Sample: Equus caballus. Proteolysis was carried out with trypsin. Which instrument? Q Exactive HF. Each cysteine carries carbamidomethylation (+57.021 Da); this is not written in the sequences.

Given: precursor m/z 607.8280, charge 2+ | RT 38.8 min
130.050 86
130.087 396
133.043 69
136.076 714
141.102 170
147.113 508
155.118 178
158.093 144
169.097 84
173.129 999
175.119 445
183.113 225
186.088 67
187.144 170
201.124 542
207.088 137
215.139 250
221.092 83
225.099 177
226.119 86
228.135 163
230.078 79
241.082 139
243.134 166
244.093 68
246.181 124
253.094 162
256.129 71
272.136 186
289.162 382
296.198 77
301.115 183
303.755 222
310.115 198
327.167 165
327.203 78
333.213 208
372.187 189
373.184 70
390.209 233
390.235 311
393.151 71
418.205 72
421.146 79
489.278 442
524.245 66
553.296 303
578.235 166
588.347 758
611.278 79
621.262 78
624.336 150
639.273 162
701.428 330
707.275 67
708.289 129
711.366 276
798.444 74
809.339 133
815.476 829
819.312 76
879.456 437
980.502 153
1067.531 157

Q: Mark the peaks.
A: 175.119 = y1 | 289.162 = y3 | 390.209 = y4 | 489.278 = y5 | 588.347 = y6 | 701.428 = y7 | 815.476 = y8 | 244.093 = b3 | 301.115 = b4 | 158.093 = y1-NH3 | 272.136 = y3-NH3 | 373.184 = y4-NH3 | 798.444 = y8-NH3 | 230.078 = GDG internal | 327.203 = VNI internal

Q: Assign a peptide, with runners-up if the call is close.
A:
1) AGDGVNIVVTGGR - 0.99
Probably mixed in: LSLEGDHSTPASAYGSVK (3+, m/z 606.97): 147.113 = y1 | 201.124 = b2 | 246.181 = y2 | 333.213 = y3 | 390.235 = y4 | 553.296 = y5 | 624.336 = y6 | 711.366 = y7 | 879.456 = y9 | 980.502 = y10 | 1067.531 = y11